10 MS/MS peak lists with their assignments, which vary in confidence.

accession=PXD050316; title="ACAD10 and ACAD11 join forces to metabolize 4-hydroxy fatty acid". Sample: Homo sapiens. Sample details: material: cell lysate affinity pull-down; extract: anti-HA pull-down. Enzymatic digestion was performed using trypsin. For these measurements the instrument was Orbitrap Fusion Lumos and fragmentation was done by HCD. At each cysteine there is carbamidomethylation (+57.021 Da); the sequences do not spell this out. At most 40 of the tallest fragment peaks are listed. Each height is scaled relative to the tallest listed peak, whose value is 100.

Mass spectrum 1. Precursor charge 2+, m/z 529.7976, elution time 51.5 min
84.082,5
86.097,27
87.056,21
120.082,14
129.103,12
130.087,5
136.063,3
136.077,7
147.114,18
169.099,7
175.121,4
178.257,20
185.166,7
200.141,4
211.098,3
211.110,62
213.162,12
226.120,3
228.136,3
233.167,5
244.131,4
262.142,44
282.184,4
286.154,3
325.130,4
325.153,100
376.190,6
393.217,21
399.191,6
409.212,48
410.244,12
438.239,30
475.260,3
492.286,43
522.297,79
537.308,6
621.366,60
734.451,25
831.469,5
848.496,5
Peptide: LN[-17.0265]NLVLFDK - 0.70
Peak labels:
84.082,5 <imm K-NH3>
86.097,27 <imm L/I>
87.056,21 <imm N>
120.082,14 <imm F>
129.103,12 <y1-H2O>
130.087,5 <y1-NH3>
136.063,3 <n/a>
136.077,7 <n/a>
147.114,18 <y1>
169.099,7 <n/a>
175.121,4 <n/a>
178.257,20 <n/a>
185.166,7 <int. LV-CO>
200.141,4 <int. NL-CO>
211.098,3 <n/a>
211.110,62 <b2>
213.162,12 <int. LV>
226.120,3 <n/a>
228.136,3 <int. NL>
233.167,5 <n/a>
244.131,4 <y2-H2O>
262.142,44 <y2>
282.184,4 <n/a>
286.154,3 <n/a>
325.130,4 <n/a>
325.153,100 <b3>
376.190,6 <int. LFD>
393.217,21 <n/a>
399.191,6 <n/a>
409.212,48 <y3>
410.244,12 <a4>
438.239,30 <b4>
475.260,3 <int. VLFD>
492.286,43 <n/a>
522.297,79 <y4>
537.308,6 <b5>
621.366,60 <y5>
734.451,25 <y6>
831.469,5 <y7-NH3>
848.496,5 <y7>

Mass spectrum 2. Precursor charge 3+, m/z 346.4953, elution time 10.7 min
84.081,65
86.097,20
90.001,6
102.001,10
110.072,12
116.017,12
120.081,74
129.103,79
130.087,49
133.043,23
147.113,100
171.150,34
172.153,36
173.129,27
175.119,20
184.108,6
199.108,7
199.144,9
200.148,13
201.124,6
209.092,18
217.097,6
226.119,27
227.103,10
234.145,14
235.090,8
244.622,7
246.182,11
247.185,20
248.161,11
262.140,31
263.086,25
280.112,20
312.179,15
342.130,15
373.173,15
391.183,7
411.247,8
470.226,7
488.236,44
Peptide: CFNKPEDK - 0.99
Share of listed intensity explained: 61%; Protein match: Ubiquitin-ribosomal protein eS31 fusion protein (RPS27A, P62979)
Peak labels:
84.081,65 <imm K-NH3>
86.097,20 <n/a>
90.001,6 <n/a>
102.001,10 <n/a>
110.072,12 <n/a>
116.017,12 <n/a>
120.081,74 <imm F>
129.103,79 <y1-H2O>
130.087,49 <y1-NH3>
133.043,23 <a1>
147.113,100 <y1>
171.150,34 <n/a>
172.153,36 <n/a>
173.129,27 <n/a>
175.119,20 <n/a>
184.108,6 <n/a>
199.108,7 <int. PE-CO>
199.144,9 <n/a>
200.148,13 <n/a>
201.124,6 <n/a>
209.092,18 <int. PE-H2O>
217.097,6 <n/a>
226.119,27 <n/a>
227.103,10 <int. PE>
234.145,14 <n/a>
235.090,8 <n/a>
244.622,7 <y4++>
246.182,11 <n/a>
247.185,20 <n/a>
248.161,11 <n/a>
262.140,31 <y2>
263.086,25 <n/a>
280.112,20 <a2>
312.179,15 <n/a>
342.130,15 <int. PED>
373.173,15 <y3-H2O>
391.183,7 <y3>
411.247,8 <n/a>
470.226,7 <y4-H2O>
488.236,44 <y4>

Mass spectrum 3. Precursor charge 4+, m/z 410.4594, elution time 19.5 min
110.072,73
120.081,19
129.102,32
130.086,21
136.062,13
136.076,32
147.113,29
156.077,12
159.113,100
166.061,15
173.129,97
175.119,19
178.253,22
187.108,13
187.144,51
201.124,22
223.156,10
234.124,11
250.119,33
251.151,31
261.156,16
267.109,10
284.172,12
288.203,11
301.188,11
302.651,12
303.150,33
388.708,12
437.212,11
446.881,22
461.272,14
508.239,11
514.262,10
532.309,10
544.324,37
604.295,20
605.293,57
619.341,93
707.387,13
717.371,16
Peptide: not identified

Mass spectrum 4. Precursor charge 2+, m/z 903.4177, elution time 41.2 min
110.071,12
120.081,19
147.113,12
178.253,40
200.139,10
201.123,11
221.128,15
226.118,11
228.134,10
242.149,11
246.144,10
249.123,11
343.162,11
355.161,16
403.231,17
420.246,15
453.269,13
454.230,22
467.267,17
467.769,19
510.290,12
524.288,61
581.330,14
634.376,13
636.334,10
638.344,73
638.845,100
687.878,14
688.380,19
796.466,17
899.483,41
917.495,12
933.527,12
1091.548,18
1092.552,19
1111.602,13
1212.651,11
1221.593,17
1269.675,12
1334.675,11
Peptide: EEDVEPECIMEKVAK - 0.40
Peak labels:
110.071,12 <n/a>
120.081,19 <n/a>
147.113,12 <y1>
178.253,40 <n/a>
200.139,10 <y2-H2O>
201.123,11 <y2-NH3>
221.128,15 <n/a>
226.118,11 <n/a>
228.134,10 <n/a>
242.149,11 <n/a>
246.144,10 <n/a>
249.123,11 <n/a>
343.162,11 <n/a>
355.161,16 <n/a>
403.231,17 <n/a>
420.246,15 <n/a>
453.269,13 <n/a>
454.230,22 <n/a>
467.267,17 <n/a>
467.769,19 <n/a>
510.290,12 <n/a>
524.288,61 <n/a>
581.330,14 <n/a>
634.376,13 <n/a>
636.334,10 <n/a>
638.344,73 <n/a>
638.845,100 <n/a>
687.878,14 <n/a>
688.380,19 <y6-NH3>
796.466,17 <n/a>
899.483,41 <n/a>
917.495,12 <n/a>
933.527,12 <n/a>
1091.548,18 <n/a>
1092.552,19 <n/a>
1111.602,13 <n/a>
1212.651,11 <n/a>
1221.593,17 <n/a>
1269.675,12 <n/a>
1334.675,11 <n/a>

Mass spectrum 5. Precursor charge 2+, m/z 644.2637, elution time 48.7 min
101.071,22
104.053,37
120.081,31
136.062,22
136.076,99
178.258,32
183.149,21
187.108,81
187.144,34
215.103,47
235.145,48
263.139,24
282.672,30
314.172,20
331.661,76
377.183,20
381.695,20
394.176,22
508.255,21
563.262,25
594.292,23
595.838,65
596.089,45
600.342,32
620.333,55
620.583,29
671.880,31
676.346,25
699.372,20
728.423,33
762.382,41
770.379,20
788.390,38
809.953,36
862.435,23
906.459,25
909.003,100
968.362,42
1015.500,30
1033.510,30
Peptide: FNADEFEDMVA - 0.60
Peak labels:
101.071,22 <n/a>
104.053,37 <imm M>
120.081,31 <imm F>
136.062,22 <n/a>
136.076,99 <n/a>
178.258,32 <n/a>
183.149,21 <n/a>
187.108,81 <n/a>
187.144,34 <n/a>
215.103,47 <n/a>
235.145,48 <n/a>
263.139,24 <n/a>
282.672,30 <n/a>
314.172,20 <n/a>
331.661,76 <n/a>
377.183,20 <n/a>
381.695,20 <n/a>
394.176,22 <n/a>
508.255,21 <n/a>
563.262,25 <n/a>
594.292,23 <n/a>
595.838,65 <n/a>
596.089,45 <n/a>
600.342,32 <n/a>
620.333,55 <n/a>
620.583,29 <n/a>
671.880,31 <n/a>
676.346,25 <n/a>
699.372,20 <n/a>
728.423,33 <n/a>
762.382,41 <n/a>
770.379,20 <n/a>
788.390,38 <n/a>
809.953,36 <n/a>
862.435,23 <n/a>
906.459,25 <n/a>
909.003,100 <n/a>
968.362,42 <b8>
1015.500,30 <n/a>
1033.510,30 <n/a>

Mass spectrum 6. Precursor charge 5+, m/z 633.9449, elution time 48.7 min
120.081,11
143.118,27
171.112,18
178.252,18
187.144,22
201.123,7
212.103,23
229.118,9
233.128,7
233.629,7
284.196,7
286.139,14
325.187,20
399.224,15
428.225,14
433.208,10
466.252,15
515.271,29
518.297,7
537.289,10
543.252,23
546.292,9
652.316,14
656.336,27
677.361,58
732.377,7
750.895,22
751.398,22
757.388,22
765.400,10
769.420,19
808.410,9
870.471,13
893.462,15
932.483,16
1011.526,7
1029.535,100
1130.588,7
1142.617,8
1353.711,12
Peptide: GITIDISLWK[+42.0470]FETSKYYVTIIDAPGHR - 0.15 / GITIDISLWKFETSK[+42.0470]YYVTIIDAPGHR - 0.15
Same sequence; the site is what is uncertain.
Peak labels for the first candidate:
120.081,11 <imm F>
143.118,27 <a2>
171.112,18 <b2>
178.252,18 <n/a>
187.144,22 <n/a>
201.123,7 <n/a>
212.103,23 <n/a>
229.118,9 <n/a>
233.128,7 <n/a>
233.629,7 <y4++>
284.196,7 <n/a>
286.139,14 <n/a>
325.187,20 <n/a>
399.224,15 <n/a>
428.225,14 <n/a>
433.208,10 <n/a>
466.252,15 <y4>
515.271,29 <n/a>
518.297,7 <n/a>
537.289,10 <y5>
543.252,23 <n/a>
546.292,9 <n/a>
652.316,14 <y6>
656.336,27 <n/a>
677.361,58 <n/a>
732.377,7 <n/a>
750.895,22 <n/a>
751.398,22 <n/a>
757.388,22 <n/a>
765.400,10 <y7>
769.420,19 <n/a>
808.410,9 <n/a>
870.471,13 <n/a>
893.462,15 <n/a>
932.483,16 <n/a>
1011.526,7 <n/a>
1029.535,100 <n/a>
1130.588,7 <n/a>
1142.617,8 <n/a>
1353.711,12 <n/a>

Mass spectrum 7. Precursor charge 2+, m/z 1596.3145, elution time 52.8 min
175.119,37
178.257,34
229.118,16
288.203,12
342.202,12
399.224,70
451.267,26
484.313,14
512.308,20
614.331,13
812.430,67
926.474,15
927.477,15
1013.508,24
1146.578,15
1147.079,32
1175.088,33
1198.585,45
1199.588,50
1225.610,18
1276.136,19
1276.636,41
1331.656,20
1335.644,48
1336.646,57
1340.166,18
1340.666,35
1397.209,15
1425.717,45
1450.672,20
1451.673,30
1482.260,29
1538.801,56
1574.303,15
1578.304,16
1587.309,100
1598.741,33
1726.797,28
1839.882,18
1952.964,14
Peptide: DLLGIQTTGPLELLQ[+0.9840]FDHGQSNPTYYIR selected as M+1 - 0.80 / DLLGIQTTGPLELLQFDHGQ[+0.9840]SNPTYYIR selected as M+1 - 0.05
Protein match: Acyl-CoA dehydrogenase family member 10 (ACAD10, Q6JQN1)
Peak labels for the first candidate:
175.119,37 <y1>
178.257,34 <n/a>
229.118,16 <b2>
288.203,12 <y2>
342.202,12 <b3>
399.224,70 <b4>
451.267,26 <y3>
484.313,14 <a5>
512.308,20 <b5>
614.331,13 <y4>
812.430,67 <y6>
926.474,15 <y7>
927.477,15 <y7 isotope>
1013.508,24 <y8>
1146.578,15 <y19++>
1147.079,32 <y19++ isotope>
1175.088,33 <y20++>
1198.585,45 <y10>
1199.588,50 <y10 isotope>
1225.610,18 <y21++>
1276.136,19 <y22++>
1276.636,41 <y22++ isotope>
1331.656,20 <y23-NH3++>
1335.644,48 <y11>
1336.646,57 <y11 isotope>
1340.166,18 <y23++>
1340.666,35 <y23++ isotope>
1397.209,15 <n/a>
1425.717,45 <n/a>
1450.672,20 <y12>
1451.673,30 <y12 isotope>
1482.260,29 <n/a>
1538.801,56 <n/a>
1574.303,15 <n/a>
1578.304,16 <n/a>
1587.309,100 <n/a>
1598.741,33 <n/a>
1726.797,28 <y14>
1839.882,18 <y15>
1952.964,14 <y16>

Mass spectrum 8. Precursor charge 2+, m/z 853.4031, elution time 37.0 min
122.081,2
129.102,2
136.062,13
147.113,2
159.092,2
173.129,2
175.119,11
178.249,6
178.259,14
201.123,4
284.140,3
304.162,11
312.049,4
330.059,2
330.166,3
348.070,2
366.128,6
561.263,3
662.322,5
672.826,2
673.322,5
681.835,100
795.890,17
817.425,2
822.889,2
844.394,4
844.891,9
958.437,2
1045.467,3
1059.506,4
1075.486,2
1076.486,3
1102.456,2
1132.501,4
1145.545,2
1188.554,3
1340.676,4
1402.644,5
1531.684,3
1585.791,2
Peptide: DLDPNNVIIEQEER plus a sodium ion in place of a proton (+21.982 Da), site not determined - 0.35
Peak labels:
122.081,2 <n/a>
129.102,2 <n/a>
136.062,13 <n/a>
147.113,2 <n/a>
159.092,2 <n/a>
173.129,2 <n/a>
175.119,11 <y1>
178.249,6 <n/a>
178.259,14 <n/a>
201.123,4 <a2>
284.140,3 <n/a>
304.162,11 <y2>
312.049,4 <n/a>
330.059,2 <n/a>
330.166,3 <n/a>
348.070,2 <n/a>
366.128,6 <b3>
561.263,3 <y4>
662.322,5 <n/a>
672.826,2 <n/a>
673.322,5 <n/a>
681.835,100 <n/a>
795.890,17 <y13++>
817.425,2 <n/a>
822.889,2 <n/a>
844.394,4 <prec-H2O++>
844.891,9 <prec-NH3++>
958.437,2 <n/a>
1045.467,3 <n/a>
1059.506,4 <n/a>
1075.486,2 <n/a>
1076.486,3 <n/a>
1102.456,2 <n/a>
1132.501,4 <n/a>
1145.545,2 <b10>
1188.554,3 <n/a>
1340.676,4 <y11>
1402.644,5 <b12>
1531.684,3 <b13>
1585.791,2 <n/a>

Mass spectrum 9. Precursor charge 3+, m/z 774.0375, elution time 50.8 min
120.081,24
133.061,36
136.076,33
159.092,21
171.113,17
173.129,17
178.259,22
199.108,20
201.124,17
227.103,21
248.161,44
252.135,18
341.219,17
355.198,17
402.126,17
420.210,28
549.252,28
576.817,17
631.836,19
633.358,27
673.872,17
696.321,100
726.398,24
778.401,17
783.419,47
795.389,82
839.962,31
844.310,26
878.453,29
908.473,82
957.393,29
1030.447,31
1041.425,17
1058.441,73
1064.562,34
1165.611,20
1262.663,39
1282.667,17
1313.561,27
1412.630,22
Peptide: no peptide assigned

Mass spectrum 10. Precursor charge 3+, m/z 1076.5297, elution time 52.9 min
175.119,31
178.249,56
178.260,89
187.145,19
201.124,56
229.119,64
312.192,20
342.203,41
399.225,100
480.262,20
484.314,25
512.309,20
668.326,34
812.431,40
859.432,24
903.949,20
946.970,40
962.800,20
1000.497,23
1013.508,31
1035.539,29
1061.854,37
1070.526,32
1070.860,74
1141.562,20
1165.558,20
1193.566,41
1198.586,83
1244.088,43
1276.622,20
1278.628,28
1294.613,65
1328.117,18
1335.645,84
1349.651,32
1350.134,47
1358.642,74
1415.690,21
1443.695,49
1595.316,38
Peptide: DLLGIQTTGPLELLQFDHGQSNPTYYIR, carrying a potassium ion in place of a proton (+37.956 Da) at an undetermined site - 0.90
Protein match: Acyl-CoA dehydrogenase family member 10 (ACAD10, Q6JQN1)
Peak labels:
175.119,31 <y1>
178.249,56 <n/a>
178.260,89 <n/a>
187.145,19 <n/a>
201.124,56 <a2>
229.119,64 <b2>
312.192,20 <n/a>
342.203,41 <b3>
399.225,100 <b4>
480.262,20 <n/a>
484.314,25 <a5>
512.309,20 <b5>
668.326,34 <y11++>
812.431,40 <y6>
859.432,24 <n/a>
903.949,20 <n/a>
946.970,40 <n/a>
962.800,20 <y25+++>
1000.497,23 <y26+++>
1013.508,31 <y8>
1035.539,29 <n/a>
1061.854,37 <n/a>
1070.526,32 <prec-H2O+++>
1070.860,74 <prec-NH3+++>
1141.562,20 <y9>
1165.558,20 <n/a>
1193.566,41 <y20++>
1198.586,83 <y10>
1244.088,43 <y21++>
1276.622,20 <b12>
1278.628,28 <n/a>
1294.613,65 <y22++>
1328.117,18 <n/a>
1335.645,84 <y11>
1349.651,32 <n/a>
1350.134,47 <y23-NH3++>
1358.642,74 <y23++>
1415.690,21 <n/a>
1443.695,49 <y25++>
1595.316,38 <n/a>